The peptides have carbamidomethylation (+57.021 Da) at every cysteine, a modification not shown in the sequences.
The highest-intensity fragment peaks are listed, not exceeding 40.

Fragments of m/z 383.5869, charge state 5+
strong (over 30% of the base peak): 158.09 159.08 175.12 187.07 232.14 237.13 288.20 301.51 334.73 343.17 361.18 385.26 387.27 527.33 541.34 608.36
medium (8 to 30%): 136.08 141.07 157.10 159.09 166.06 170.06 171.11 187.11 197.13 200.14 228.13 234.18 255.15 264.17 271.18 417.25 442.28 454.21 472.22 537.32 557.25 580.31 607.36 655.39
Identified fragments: 175.12 = y1 +R; 232.14 = y2 +G; 361.18 = y3 +E; 187.07 = b2 +DA; 158.09 = y1-NH3; 343.17 = y3-H2O; 472.22 = y4-H2O; 159.08 = a2
Proposed sequence: DAADVKDVHKVMDEEGR
Posterior probability: 90%
Modifications: none
Formula: C78H128N24O30S
Monoisotopic mass: 1912.8949 Da
Mass error: +1.7 ppm
Matched intensity: 32%
Cleavages seen: 4 of 16
Neutral mass: 1912.898 Da
Stretches of unproven order: D1-A2, A3-E14

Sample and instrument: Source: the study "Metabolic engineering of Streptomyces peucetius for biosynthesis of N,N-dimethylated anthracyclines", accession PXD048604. Sample from Streptomyces peucetius subsp. caesius. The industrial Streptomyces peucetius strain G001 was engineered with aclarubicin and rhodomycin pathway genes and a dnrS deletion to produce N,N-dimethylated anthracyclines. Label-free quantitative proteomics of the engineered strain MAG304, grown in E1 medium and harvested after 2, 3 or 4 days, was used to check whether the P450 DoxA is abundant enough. Proteolysis was carried out with trypsin. Spectra from Q Exactive HF, fragmentation method HCD.